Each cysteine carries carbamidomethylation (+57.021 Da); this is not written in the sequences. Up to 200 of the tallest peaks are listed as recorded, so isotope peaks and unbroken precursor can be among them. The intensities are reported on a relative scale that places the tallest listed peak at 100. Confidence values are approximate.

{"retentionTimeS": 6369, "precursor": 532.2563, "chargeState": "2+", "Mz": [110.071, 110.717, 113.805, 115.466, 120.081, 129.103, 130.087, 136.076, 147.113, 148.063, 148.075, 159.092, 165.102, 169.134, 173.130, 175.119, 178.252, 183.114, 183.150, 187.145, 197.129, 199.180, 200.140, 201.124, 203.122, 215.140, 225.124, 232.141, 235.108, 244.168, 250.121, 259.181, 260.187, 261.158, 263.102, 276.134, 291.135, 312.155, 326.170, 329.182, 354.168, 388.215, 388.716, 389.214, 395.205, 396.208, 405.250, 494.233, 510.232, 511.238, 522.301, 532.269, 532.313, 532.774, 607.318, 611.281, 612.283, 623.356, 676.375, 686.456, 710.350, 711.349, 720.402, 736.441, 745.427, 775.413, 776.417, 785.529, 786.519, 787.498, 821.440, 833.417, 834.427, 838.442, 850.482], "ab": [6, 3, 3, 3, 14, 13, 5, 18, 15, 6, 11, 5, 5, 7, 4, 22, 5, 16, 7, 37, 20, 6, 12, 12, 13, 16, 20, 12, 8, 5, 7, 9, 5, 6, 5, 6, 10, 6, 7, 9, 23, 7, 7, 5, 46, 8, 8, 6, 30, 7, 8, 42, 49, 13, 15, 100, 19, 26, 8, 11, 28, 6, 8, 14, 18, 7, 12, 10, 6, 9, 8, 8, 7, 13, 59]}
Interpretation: [-17.0265]-QLEVTDYGR [99%]
Theoretical neutral mass: 1062.4982 Da | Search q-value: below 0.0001 | Protein: TOG domain-containing protein (gcn-1, B3CJ34) | Position in protein: 735-743 | Protein's organism: Caenorhabditis elegans | Observed mass: 1062.498 Da
Explained peaks:
175.119,y1
232.141,y2
395.205,y3
510.232,y4
611.281,y5
710.350,y6
225.124,b2
354.168,b3
197.129,a2
326.170,a3
136.076,imm(Y)
396.208,y3 isotope
511.238,y4 isotope
612.283,y5 isotope
711.349,y6 isotope

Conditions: The biological material was derived from Caenorhabditis elegans. Conditions of this sample: material: whole body; genotype: wild type; treatment: Escherichia coli OP50 (control); time: 12 h post L4 (young adult); medium: peptone-free medium plates. Enzyme: trypsin. Acquisition details: instrument Orbitrap Fusion Lumos, fragmentation HCD.